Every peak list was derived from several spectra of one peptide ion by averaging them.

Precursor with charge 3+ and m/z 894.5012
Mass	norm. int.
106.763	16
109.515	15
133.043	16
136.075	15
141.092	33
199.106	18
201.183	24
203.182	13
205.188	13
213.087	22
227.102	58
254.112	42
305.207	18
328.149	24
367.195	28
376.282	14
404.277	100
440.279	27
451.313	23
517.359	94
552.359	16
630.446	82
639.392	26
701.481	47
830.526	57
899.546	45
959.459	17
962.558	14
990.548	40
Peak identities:
133.043,immonium C(cam)
199.106,int TP
213.087,int PD
227.102,int PE
305.207,whole tag
328.149,int PET
376.282,a1+
404.277,b1+
451.313,y1+
517.359,b2+
552.359,y2+
630.446,b3+
639.392,y3+
701.481,b4+
830.526,b5+
962.558,a6+
990.548,b6+
Suggested sequence: (+304.21)-VILAEC(+57.02)ILPETPDSSLSTK(+304.21)
Confidence: confident
PTMs: an iTRAQ 8-plex tag on the N-terminus, carbamidomethylation on C6 and an iTRAQ 8-plex tag on K19
Chemical formula: C104[13C]14H201N27[15N]2O38S
Calculated monoisotopic mass: 2680.4818 Da
Intensity explained: 70%
Protein match: Flavone 3'-O-methyltransferase 1 (OMT1, Q9FK25)
Protein positions: 291-309
Species: Arabidopsis thaliana
Order not shown by the fragments: I7-L16

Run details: Sampled organism(s): Arabidopsis thaliana. MS2 fragmentation method: HCD.